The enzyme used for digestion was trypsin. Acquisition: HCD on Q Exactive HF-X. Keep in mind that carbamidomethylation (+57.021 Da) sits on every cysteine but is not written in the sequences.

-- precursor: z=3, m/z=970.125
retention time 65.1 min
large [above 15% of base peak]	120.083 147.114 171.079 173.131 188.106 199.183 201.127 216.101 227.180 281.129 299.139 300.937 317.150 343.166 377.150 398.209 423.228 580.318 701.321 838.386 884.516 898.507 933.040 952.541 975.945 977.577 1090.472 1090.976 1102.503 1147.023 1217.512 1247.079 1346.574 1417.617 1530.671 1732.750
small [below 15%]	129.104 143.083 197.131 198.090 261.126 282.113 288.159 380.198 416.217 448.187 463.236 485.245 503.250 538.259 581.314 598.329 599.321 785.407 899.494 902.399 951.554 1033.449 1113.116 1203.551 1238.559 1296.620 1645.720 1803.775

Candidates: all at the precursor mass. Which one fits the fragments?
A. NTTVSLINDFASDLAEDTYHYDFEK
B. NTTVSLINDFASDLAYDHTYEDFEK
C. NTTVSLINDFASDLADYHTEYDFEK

A, which is NTTVSLINDFASDLAEDTYHYDFEK.

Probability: 99%
Matched peaks: b3-H2O+ = 299.139 | b2+ = 216.101 | b4-H2O+ = 398.209 | y18++ iso1 = 1090.976 | y21++ = 1247.079 | y18++ = 1090.472 | a2+ = 188.106 | y19++ = 1147.023 | y11+ = 1417.617 | y5+ = 701.321 | Imm-F = 120.083 | internal TV = 201.127 | internal TV-CO = 173.131 | y10+ = 1346.574 | y6+ = 838.386 | y8+ = 1102.503 | internal LI = 227.180 | y9+ = 1217.512 | y16++ = 975.945 | y3+ = 423.228 | y14+ = 1732.750 | internal NDF = 377.150 | internal IND = 343.166 | y1+ = 147.114 | b3+ = 317.150 | y12+ = 1530.671 | internal LI-CO = 199.183 | y4+ = 538.259 | y20++ = 1203.551 | internal NDFA = 448.187 | b2-H2O+ = 198.090 | y15+ = 1803.775 | b6-NH3+ = 599.321 | b6-H2O+ = 598.329 | b5-H2O+ = 485.245 | y1-H2O+ = 129.104 | y22++ = 1296.620 | b5+ = 503.250 | internal TVS = 288.159 | b4+ = 416.217 | y13+ = 1645.720 | y15++ = 902.399 | y21-NH3++ = 1238.559 | y17++ = 1033.449